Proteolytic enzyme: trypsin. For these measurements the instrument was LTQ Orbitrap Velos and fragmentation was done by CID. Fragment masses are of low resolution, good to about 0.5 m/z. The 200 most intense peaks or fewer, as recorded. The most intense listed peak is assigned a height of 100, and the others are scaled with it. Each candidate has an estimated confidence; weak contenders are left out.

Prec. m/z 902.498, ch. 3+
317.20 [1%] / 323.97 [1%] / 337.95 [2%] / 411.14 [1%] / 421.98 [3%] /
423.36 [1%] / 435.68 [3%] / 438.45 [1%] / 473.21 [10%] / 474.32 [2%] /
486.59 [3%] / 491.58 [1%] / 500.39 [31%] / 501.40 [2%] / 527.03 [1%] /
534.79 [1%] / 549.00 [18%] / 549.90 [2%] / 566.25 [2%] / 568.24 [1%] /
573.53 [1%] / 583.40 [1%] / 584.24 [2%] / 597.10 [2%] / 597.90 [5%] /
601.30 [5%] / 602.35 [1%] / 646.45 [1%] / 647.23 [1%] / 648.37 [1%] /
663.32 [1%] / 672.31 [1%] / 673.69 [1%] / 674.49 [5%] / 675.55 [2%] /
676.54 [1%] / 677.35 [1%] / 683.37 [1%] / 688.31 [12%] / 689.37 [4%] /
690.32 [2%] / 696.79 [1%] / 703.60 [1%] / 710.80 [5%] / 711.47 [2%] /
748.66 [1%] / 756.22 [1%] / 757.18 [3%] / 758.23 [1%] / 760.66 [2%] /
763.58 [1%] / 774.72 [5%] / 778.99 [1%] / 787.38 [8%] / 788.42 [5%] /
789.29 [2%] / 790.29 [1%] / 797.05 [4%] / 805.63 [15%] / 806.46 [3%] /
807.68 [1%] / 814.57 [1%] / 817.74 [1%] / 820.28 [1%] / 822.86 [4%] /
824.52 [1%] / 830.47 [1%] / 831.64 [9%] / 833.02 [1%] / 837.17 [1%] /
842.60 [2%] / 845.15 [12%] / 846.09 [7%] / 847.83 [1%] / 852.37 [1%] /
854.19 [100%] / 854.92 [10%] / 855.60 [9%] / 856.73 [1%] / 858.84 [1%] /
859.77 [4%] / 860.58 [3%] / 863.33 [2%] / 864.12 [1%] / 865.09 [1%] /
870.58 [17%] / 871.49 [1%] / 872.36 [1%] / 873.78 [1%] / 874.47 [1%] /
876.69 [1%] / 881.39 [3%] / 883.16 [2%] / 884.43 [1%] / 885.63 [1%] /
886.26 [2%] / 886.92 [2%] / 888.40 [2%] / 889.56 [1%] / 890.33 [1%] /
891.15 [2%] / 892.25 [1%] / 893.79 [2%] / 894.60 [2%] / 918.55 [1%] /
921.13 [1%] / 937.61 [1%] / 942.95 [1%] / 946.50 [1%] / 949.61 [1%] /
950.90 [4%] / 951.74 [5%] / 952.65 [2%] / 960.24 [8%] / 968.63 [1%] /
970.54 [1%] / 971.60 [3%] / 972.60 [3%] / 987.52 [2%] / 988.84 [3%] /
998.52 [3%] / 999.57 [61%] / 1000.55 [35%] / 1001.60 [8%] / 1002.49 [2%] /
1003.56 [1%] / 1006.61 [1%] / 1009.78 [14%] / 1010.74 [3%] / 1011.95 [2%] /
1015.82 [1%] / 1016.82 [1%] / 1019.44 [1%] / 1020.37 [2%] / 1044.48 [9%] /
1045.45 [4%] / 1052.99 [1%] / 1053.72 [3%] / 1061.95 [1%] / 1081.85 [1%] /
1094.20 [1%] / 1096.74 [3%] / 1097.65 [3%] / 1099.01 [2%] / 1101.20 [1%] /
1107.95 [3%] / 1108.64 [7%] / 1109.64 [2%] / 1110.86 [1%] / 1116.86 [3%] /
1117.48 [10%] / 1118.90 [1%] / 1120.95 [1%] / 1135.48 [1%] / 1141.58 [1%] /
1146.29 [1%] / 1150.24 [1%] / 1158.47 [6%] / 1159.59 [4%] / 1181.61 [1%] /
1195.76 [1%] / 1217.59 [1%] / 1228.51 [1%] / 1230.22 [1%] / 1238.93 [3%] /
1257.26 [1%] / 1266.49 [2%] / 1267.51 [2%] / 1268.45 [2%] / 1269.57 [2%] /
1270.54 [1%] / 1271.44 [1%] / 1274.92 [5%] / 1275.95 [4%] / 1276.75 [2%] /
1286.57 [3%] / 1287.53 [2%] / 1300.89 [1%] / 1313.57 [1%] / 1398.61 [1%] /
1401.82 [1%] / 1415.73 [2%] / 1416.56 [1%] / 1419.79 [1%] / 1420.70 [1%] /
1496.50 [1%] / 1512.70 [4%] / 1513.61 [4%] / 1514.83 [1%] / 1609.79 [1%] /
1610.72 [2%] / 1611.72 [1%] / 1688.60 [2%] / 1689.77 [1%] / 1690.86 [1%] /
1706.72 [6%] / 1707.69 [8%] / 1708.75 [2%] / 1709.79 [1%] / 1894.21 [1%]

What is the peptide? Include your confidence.
(tmt)-SK(tmt)PVEPPPEQNGSIVSQPNSR
Assignment confidence: 0.99

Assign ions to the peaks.
y4 = 473.21; y4 iso1 = 474.32; b5(2+) = 500.39; b6(2+) = 549.00; y5-NH3 = 584.24; y5 = 601.30; y5 iso1 = 602.35; b2 = 674.49; b2 iso1 = 675.55; y6 = 688.31; y6 iso1 = 689.37; y7 = 787.38; y15(2+) = 805.63; b11(2+) = 831.64; y16-H2O(2+) = 845.15; y16(2+) = 854.19; b4 = 870.58; b4 iso1 = 871.49; b14(2+) = 960.24; a5 = 971.60; y9 = 987.52; b5 = 999.57; b5 iso1 = 1000.55; b15(2+) = 1009.78; y10 = 1044.48; y10 iso1 = 1045.45; b6 = 1096.74; b17(2+) = 1117.48; y11 = 1158.47; y11 iso1 = 1159.59; y12 = 1286.57; y12 iso1 = 1287.53; y14 = 1512.70; y14 iso1 = 1513.61; y16 = 1706.72; y16 iso1 = 1707.69

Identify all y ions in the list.
y4, y5, y6, y7, y9, y10, y11, y12, y14, y15 and y16.

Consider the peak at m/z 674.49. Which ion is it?
At m/z 674.49: b2, corresponding to the first 2 residues (SK), charge 1+.